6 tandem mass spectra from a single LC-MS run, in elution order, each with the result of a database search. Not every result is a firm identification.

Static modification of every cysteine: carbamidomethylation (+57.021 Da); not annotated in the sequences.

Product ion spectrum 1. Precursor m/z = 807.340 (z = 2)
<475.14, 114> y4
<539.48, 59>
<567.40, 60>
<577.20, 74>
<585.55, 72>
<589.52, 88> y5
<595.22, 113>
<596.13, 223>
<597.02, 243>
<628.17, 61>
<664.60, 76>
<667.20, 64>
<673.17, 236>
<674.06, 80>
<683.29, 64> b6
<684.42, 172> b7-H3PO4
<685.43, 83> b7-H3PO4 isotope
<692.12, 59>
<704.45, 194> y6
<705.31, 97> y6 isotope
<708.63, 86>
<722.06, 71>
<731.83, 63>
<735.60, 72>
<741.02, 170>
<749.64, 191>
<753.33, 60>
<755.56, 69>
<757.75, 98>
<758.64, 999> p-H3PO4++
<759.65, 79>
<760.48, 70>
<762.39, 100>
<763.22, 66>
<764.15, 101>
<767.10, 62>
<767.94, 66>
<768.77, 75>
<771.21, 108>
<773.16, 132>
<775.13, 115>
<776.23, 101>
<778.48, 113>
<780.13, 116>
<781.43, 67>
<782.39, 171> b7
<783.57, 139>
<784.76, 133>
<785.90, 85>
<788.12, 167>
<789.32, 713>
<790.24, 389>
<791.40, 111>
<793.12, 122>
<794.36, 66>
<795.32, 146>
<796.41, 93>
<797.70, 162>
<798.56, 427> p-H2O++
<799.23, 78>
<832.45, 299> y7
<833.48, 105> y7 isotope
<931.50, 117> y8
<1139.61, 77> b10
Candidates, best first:
1) GIDS[Phospho]DDVQDNSQLK (very likely)

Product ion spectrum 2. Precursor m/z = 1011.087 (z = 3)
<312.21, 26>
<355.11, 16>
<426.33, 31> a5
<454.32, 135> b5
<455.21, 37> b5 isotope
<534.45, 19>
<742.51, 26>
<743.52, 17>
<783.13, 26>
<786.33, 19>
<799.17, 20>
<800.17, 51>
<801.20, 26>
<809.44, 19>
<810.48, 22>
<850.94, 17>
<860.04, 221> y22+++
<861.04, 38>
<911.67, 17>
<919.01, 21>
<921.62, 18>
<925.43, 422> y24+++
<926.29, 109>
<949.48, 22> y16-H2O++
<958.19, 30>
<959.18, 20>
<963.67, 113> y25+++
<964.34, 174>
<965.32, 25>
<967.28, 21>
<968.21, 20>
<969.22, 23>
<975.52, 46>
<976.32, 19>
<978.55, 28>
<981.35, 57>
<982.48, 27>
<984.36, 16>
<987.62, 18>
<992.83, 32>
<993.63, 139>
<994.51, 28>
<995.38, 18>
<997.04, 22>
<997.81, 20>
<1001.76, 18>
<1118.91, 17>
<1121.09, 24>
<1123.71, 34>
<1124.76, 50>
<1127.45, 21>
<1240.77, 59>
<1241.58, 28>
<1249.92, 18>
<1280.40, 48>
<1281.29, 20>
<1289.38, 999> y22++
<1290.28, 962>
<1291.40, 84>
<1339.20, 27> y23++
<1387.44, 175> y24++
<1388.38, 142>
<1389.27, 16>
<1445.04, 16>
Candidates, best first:
1) AADPVPSFDESSQDTSEKSQ[Deamidated]DCDVQCK (toss-up)
2) AADPVPSFDESSQDTSEKSQDCDVQ[Deamidated]CK (long shot)
3) AADPVPSFDESSQ[Deamidated]DTSEKSQDCDVQCK (long shot)
Same sequence; the site is what is uncertain.

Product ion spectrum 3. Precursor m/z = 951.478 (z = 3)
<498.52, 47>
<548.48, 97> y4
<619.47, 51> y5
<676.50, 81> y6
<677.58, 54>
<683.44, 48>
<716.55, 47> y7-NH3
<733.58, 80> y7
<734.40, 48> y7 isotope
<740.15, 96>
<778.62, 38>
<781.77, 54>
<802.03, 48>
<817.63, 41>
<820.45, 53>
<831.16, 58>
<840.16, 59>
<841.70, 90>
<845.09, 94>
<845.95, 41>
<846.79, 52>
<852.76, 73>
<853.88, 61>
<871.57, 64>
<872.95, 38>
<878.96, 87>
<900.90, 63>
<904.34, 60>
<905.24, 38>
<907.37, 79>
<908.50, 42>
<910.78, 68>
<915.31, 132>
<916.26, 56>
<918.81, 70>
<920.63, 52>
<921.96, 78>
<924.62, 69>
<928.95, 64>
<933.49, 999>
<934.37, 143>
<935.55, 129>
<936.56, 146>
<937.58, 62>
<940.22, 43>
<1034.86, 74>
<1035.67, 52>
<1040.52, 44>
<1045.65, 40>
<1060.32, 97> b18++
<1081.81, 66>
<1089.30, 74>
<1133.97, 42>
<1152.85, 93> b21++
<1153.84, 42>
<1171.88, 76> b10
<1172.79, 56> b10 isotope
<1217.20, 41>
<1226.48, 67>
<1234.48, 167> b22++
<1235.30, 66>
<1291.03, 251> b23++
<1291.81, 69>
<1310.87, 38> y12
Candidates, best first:
1) AQEIAM[Oxidation]QNRLPCIYLVDSGGAYLPR via the M+1 peak (long shot)
2) AQ[Deamidated]EIAM[Oxidation]QNRLPCIYLVDSGGAYLPR (long shot)
3) AQEIAM[Oxidation]Q[Deamidated]NRLPCIYLVDSGGAYLPR (long shot)
4) AQEIAM[Oxidation]QN[Deamidated]RLPCIYLVDSGGAYLPR (long shot)

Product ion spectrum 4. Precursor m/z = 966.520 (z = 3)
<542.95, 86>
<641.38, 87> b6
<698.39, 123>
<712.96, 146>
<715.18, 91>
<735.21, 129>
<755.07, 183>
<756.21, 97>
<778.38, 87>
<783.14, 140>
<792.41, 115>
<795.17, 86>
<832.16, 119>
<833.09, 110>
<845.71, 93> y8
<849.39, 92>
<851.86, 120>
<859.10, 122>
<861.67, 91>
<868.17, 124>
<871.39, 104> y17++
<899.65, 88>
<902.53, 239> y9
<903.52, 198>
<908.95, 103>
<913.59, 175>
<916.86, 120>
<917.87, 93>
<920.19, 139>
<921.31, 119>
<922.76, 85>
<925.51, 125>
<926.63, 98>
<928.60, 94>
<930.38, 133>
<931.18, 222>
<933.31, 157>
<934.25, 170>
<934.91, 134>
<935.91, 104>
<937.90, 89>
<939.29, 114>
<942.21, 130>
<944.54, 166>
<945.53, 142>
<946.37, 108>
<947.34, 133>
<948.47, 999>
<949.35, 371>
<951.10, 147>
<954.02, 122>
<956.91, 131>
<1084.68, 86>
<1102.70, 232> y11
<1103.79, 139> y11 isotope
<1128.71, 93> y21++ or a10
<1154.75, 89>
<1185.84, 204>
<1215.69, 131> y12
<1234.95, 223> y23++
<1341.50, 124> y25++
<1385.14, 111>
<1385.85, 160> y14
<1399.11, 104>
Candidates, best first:
1) KSNVVIQEEELELAVLEAGSSEAVKPK via the M+1 peak (toss-up)
2) KSNVVIQ[Deamidated]EEELELAVLEAGSSEAVKPK (long shot)
The 1 Da shift has two readings: isotope or deamidation.

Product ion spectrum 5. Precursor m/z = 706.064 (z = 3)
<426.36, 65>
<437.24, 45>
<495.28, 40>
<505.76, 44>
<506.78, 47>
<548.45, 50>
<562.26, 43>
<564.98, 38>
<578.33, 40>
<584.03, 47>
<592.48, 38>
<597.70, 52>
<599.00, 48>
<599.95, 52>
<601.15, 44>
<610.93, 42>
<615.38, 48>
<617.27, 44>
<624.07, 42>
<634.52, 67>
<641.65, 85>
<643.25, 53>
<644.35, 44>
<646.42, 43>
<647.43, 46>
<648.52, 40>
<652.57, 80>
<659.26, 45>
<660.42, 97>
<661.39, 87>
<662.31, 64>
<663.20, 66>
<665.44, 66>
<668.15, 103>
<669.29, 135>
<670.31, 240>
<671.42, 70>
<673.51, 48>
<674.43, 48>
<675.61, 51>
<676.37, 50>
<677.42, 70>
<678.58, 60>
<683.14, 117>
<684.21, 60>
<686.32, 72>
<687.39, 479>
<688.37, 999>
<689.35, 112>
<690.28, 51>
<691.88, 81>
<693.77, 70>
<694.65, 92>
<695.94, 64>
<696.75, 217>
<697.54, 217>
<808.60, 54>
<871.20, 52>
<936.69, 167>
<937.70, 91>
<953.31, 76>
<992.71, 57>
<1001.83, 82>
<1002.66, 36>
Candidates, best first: not identified

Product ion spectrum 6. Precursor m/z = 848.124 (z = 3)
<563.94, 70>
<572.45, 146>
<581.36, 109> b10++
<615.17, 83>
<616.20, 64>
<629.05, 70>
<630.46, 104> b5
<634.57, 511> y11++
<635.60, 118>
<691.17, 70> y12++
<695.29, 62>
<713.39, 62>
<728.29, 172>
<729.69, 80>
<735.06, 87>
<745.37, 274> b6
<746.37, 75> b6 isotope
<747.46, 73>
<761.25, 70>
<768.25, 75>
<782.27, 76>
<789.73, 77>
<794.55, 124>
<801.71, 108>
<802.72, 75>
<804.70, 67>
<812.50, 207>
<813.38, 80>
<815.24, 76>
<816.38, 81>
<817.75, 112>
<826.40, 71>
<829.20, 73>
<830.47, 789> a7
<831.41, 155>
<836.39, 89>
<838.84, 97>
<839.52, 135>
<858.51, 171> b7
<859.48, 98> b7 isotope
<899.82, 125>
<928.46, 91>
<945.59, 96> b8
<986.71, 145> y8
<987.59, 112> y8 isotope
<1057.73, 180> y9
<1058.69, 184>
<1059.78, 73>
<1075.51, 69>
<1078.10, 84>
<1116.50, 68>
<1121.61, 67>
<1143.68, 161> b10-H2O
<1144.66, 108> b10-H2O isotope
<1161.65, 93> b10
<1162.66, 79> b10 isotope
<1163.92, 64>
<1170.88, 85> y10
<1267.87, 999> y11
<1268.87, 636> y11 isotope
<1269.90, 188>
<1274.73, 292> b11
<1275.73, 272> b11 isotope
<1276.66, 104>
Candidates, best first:
1) CRDVVDLSESLPLAEELNLLKK via the M+1 peak (toss-up)
2) CRDVVDLSESLPLAEELN[Deamidated]LLKK (long shot)
The 1 Da shift has two readings: isotope or deamidation.

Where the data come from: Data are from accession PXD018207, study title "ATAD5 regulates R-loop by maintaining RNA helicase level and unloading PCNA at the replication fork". Sample source (organism): Homo sapiens. The study asks how ATAD5, a PCNA unloader, limits R-loops at transcription-replication conflicts. Strep-tagged ATAD5 was pulled down from nuclear extracts of transfected HEK293T cells and compared with mock pull-downs to identify interacting proteins such as RNA helicases. Proteolysis was carried out with trypsin. Precursors were fragmented using CID; instrument: Orbitrap Fusion Lumos. Fragment m/z values are accurate only to about 0.5.